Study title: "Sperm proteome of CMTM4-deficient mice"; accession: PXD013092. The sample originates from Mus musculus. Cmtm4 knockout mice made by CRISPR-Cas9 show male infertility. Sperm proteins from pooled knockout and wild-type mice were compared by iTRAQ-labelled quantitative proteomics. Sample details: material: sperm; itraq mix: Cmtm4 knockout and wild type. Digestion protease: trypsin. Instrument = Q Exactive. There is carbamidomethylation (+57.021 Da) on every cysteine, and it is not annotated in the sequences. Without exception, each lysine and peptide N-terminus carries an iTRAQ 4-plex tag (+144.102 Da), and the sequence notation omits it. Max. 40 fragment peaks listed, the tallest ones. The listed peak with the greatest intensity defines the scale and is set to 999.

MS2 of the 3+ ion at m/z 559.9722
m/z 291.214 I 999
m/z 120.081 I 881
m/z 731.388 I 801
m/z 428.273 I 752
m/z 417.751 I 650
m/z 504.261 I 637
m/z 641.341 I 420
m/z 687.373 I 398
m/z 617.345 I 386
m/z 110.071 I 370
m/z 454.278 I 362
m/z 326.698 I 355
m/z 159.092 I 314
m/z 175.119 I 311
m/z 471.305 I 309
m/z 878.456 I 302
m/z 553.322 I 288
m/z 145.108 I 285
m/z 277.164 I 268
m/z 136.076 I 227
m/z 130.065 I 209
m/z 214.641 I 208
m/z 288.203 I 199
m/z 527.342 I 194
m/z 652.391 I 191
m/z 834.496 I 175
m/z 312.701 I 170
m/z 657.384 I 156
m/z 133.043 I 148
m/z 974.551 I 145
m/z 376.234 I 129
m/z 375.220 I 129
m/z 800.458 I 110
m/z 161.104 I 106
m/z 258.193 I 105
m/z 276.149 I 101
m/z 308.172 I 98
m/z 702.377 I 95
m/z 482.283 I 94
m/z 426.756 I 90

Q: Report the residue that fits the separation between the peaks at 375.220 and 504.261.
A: That is a gap of 129.041, so it matches glutamate (E) (residue mass 129.043).

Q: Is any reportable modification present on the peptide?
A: No reportable modification.

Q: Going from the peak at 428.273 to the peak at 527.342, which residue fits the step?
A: For a gap of 99.069, the match is valine (V), with residue mass 99.068.

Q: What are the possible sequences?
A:
1. MVEINFLCVHK (0.99)

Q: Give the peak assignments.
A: y1 +K = 291.21, y2 +H = 428.27, y2(2+) = 214.64, y3 +V = 527.34, y4 +C = 687.37, y5 +L = 800.46, b1 +M = 276.15, b2 +V = 375.22, b3 +E = 504.26, b4 +I = 617.35, b5 +N = 731.39, b6 +F = 878.46, Imm-H = 110.07, Imm-F = 120.08, Imm-C(cam) = 133.04, intact tag = 145.11

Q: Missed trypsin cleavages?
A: Zero missed sites.

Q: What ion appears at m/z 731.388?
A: m/z 731.388 is assigned as b5, that is, the first 5 residues (MVEIN), charge 1+.